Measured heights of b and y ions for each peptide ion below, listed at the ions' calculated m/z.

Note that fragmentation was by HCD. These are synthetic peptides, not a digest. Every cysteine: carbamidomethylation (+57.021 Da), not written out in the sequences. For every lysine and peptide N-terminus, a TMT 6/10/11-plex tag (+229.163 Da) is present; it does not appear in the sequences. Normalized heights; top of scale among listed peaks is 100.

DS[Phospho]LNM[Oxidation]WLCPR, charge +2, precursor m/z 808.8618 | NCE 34
175.12 19 y1
272.17 55 y2
345.20 100 b1
432.20 28 y3
512.20 20 b2
545.29 19 y4
731.37 29 y5
739.32 17 b4
886.36 7 b5
992.44 7 y7
1072.44 6 b6
1105.53 12 y8

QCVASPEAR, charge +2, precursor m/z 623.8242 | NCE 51
175.12 100 y1
246.16 73 y2
358.23 48 b1
472.25 15 y4
518.26 86 b2
559.28 7 y5
617.33 38 b3
630.32 5 y6
688.36 28 b4
775.40 12 b5

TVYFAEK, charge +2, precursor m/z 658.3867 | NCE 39
331.22 100 b1
376.28 72 y1
430.29 73 b2
505.32 31 y2
576.36 44 y3
593.35 49 b3
723.42 37 y4
740.42 28 b4
811.46 17 b5
886.49 33 y5
940.50 13 b6
985.56 17 y6

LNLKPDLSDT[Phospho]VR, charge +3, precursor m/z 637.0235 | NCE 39
175.12 48 y1
274.19 43 y2
343.25 23 b1
457.30 13 b2
464.32 51 b4^2
570.36 100 b6^2
626.91 9 b7^2
670.42 9 b8^2
727.93 25 b9^2

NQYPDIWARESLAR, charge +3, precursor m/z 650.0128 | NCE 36
175.12 33 y1
246.16 2 y2
344.21 10 b1
401.73 2 y7^2
446.27 8 y4
472.27 25 b2
494.77 3 y8^2
551.31 100 y9^2
575.31 8 y5
635.34 25 b3
657.35 7 y11^2
687.36 3 b9^2
731.42 2 y6
738.88 5 y12^2
751.88 2 b10^2
795.40 8 b11^2
802.91 3 y13^2
847.41 59 b5
851.94 8 b12^2
887.46 13 b13^2
960.50 11 b6
1101.62 2 y9

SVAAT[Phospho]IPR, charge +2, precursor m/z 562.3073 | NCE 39
175.12 94 y1
272.17 100 y2
317.20 77 b1
385.26 36 y3
416.27 48 b2
487.31 73 b3
558.34 57 b4

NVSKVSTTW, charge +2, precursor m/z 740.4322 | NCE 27
205.10 4 y1
306.14 6 y2
344.21 18 b1
443.28 19 b2
444.29 16 b4^2
493.82 33 b5^2
530.31 6 b3
537.34 30 b6^2
587.86 50 b7^2
638.39 100 b8^2
887.57 3 b4
950.55 6 y6
986.64 4 b5
1037.58 18 y7
1073.67 3 b6
1136.65 11 y8

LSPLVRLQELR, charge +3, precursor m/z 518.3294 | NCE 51
175.12 70 y1
273.16 2 y4^2
288.20 26 y2
343.25 38 b1
417.25 6 y3
430.29 100 b2
448.30 9 b6^2
457.28 1 y7^2
504.84 2 b7^2
527.34 2 b3
545.30 10 y4
568.87 2 b8^2
605.87 1 y10^2
640.42 25 b4
658.39 16 y5
739.49 6 b5

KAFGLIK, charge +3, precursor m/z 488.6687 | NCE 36
294.22 45 b1^2
329.74 63 b2^2
330.24 18 y4^2
376.28 100 y1
403.27 64 b3^2
403.77 23 y5^2
431.78 75 b4^2
544.87 59 b6^2
587.43 16 b1
602.44 22 y3
658.47 15 b2
659.47 83 y4
805.53 8 b3
806.53 50 y5
862.56 23 b4
877.57 50 y6
975.64 37 b5
1088.72 21 b6

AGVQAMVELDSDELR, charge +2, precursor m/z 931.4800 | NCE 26
175.12 21 y1
288.20 42 y2
301.21 21 b1
358.23 12 b2
417.25 53 y3
457.30 32 b3
585.36 30 b4
619.30 100 y5
656.39 19 b5
734.33 13 y6
787.43 18 b6
847.42 23 y7
886.50 23 b7
976.46 14 y8
1015.54 23 b8
1075.53 14 y9
1206.57 8 y10
1243.66 45 b10
1277.60 13 y11
1405.66 10 y12
1445.71 13 b12

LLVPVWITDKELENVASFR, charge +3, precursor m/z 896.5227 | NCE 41
175.12 28 y1
322.19 3 y2
343.25 80 b1
409.22 3 y3
456.34 100 b2
480.26 8 y4
555.41 64 b3
579.32 5 y5
652.46 2 b4
693.37 14 y6
711.40 24 y10^2
751.53 17 b5
768.91 3 y11^2
819.44 7 y12^2
822.41 6 y7
875.98 3 y13^2
935.49 13 y8
937.61 4 b6
969.02 7 y14^2
998.10 3 b13^2
1018.55 2 y15^2
1055.12 2 b14^2
1064.54 5 y9
1067.08 14 y16^2
1116.61 4 y17^2
1421.80 7 y10
1536.82 4 y11
1637.87 6 y12
1750.95 3 y13

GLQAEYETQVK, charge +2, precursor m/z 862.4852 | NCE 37
287.19 47 b1
376.28 100 y1
400.28 55 b2
475.34 45 y2
528.33 84 b3
599.37 47 b4
603.40 27 y3
704.45 46 y4
728.41 90 b5
833.49 24 y5
891.48 37 b6
996.56 36 y6
1020.52 51 b7
1121.57 25 b8
1125.60 19 y7
1196.64 24 y8
1249.63 37 b9
1324.69 11 y9
1348.69 19 b10
1437.78 4 y10